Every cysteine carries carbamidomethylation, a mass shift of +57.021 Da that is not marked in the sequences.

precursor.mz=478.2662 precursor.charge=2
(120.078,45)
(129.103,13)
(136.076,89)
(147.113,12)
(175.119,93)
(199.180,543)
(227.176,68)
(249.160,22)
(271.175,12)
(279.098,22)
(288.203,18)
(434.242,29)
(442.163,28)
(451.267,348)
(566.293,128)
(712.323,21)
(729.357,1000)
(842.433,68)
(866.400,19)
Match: LIYDYIR
Probability correct: 99%
Other candidates: none
Modified residues: none
Chemical formula: C46H70N10O12
Matched intensity: 96%
Protein match: Glycosylphosphatidylinositol anchor attachment 1 protein, putative (PF3D7_1369000, C0H5L4)
Location: 90-96
Order not fixed by the main ion series: none
Peak labels: y5 (729.357) | a2 (199.180) | y3 (451.267) | y4 (566.293) | y1 (175.119) | imm Y (136.076) | b2 (227.176) | y6 (842.433) | y3-NH3 (434.242) | YDY internal (442.163) | YD internal (279.098) | y5-NH3 (712.323) | y2 (288.203) | y2-NH3 (271.175)

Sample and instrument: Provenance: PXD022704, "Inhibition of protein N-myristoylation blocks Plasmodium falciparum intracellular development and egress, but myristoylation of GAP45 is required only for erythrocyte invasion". The sample derives from Plasmodium falciparum 3D7. Saponin-lysed parasites; YnMyr-labelled proteins clicked to AzTB biotin, neutravidin-enriched, reduced, alkylated, on-bead trypsin digested, StageTip desalted; nanoLC C18 50 cm, Q Exactive DDA HCD, label-free quantification. Proteins were subjected to digestion with trypsin. The instrument used was Q Exactive.